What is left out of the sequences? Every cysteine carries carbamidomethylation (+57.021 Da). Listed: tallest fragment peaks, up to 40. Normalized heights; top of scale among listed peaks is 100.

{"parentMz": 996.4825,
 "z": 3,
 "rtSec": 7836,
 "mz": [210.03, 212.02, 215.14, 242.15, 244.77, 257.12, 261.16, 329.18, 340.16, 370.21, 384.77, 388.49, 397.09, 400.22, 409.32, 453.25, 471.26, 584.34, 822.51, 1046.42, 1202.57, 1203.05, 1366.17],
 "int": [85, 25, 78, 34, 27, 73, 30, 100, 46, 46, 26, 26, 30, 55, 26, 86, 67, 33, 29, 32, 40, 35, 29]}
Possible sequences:
- TINAAILDDAM[Oxidation]KELSPAQMDDRFSYR [35%]
- TINAAILDDAMKELSPAQM[Oxidation]DDRFSYR [25%]
Measured neutral mass: 2986.426 Da
Matched peaks (best match): b2 = 215.14; int(NAA) = 257.12; b3 = 329.18; int(INAA) = 370.21; b4 = 400.22; b5-H2O = 453.25; b5 = 471.26; b6 = 584.34; y20^2 = 1202.57

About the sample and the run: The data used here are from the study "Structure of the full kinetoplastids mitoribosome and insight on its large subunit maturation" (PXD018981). Organisms in this study: Leishmania tarentolae and Trypanosoma cruzi cruzi. Cleavage enzyme: trypsin. The instrument was Q Exactive.